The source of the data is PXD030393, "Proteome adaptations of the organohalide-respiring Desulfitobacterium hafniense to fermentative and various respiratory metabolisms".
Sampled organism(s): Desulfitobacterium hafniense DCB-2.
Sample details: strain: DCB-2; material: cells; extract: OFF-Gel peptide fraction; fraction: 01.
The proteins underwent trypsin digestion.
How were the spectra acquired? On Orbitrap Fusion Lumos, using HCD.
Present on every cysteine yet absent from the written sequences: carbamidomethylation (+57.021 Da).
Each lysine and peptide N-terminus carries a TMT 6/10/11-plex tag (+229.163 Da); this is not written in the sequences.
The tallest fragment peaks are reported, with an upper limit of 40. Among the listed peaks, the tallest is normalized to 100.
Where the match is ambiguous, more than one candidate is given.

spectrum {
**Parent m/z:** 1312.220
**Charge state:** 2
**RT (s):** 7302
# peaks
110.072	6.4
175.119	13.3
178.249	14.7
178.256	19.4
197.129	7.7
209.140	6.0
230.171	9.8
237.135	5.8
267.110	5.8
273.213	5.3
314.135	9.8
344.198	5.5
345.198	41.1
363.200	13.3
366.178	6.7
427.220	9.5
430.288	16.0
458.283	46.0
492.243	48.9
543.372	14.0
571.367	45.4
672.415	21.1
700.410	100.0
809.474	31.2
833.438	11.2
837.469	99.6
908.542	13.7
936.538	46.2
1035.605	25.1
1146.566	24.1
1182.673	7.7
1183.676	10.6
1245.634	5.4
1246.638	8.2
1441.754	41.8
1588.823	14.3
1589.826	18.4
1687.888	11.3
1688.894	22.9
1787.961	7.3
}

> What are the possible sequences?
DLLEHVVFPVVPSELLDESTR - confident, 99%

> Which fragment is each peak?
* 700.410 = b(4)
* 837.469 = b(5)
* 492.243 = y(4)
* 936.538 = b(6)
* 458.283 = b(2)
* 571.367 = b(3)
* 1441.754 = y(13)
* 345.198 = b(1)
* 809.474 = a(5)
* 1035.605 = b(7)
* 1146.566 = y(10)
* 672.415 = a(4)
* 1589.826 = y(14) 13C
* 430.288 = a(2)
* 1588.823 = y(14)
* 543.372 = a(3)
* 908.542 = a(6)
* 363.200 = y(3)
* 175.119 = y(1)
* 1687.888 = y(15)
* 833.438 = y(7)
* 1183.676 = b(8) 13C
* 230.171 = intact tag
* 314.135 = int(PSE)
* 427.220 = int(PSEL)
* 1246.638 = y(11) 13C
* 197.129 = int(PV)
* 1182.673 = b(8)
* 366.178 = int(EHV)
* 110.072 = immonium H
* 209.140 = int(HV-CO)
* 237.135 = int(HV)
* 267.110 = int(EH)
* 344.198 = int(VFP)
* 1245.634 = y(11)